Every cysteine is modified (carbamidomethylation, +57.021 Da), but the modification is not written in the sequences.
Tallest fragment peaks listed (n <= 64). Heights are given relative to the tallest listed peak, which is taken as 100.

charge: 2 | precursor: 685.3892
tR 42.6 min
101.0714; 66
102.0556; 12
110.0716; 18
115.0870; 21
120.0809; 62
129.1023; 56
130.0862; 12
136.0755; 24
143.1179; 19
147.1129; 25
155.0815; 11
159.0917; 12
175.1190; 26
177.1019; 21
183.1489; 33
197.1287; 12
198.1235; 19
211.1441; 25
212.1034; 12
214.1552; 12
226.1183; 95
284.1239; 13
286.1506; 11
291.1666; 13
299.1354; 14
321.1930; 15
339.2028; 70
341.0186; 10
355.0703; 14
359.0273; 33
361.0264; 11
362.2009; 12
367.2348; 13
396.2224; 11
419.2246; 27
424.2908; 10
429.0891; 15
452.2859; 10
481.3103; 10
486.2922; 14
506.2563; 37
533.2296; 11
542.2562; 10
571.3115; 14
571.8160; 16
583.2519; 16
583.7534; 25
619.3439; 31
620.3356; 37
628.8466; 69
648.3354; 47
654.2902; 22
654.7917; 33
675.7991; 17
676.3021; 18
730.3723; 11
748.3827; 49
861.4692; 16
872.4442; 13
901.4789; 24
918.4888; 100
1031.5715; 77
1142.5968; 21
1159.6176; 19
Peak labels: {"147.1129": "y1", "291.1666": "y3", "362.2009": "y4", "419.2246": "y5", "506.2563": "y6", "619.3439": "y7", "748.3827": "y8", "861.4692": "y9", "918.4888": "y10", "1031.5715": "y11", "628.8466": "y13++", "211.1441": "b2", "339.2028": "b3", "452.2859": "b4", "129.1023": "y1-H2O", "130.0862": "y1-NH3", "730.3723": "y8-H2O", "1142.5968": "y12-NH3", "571.3115": "y12-H2O++", "620.3356": "y13-NH3++", "321.1930": "b3-H2O", "183.1489": "a2", "424.2908": "a4", "198.1235": "int. PQ-CO", "226.1183": "int. PQ", "396.2224": "int. PQLG", "101.0714": "immonium Q", "102.0556": "immonium E", "571.8160": "y12-H2O++ iso1"}
Putative peptide: LPQLGIELSGAGSK
Confidence: 99%
Calculated mass: 1368.7613 Da | Matched intensity: 60% | Cleavages seen: 12 of 13 | Observed mass: 1368.764 Da

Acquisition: Digest: trypsin. Which instrument and fragmentation? Q Exactive HF and HCD.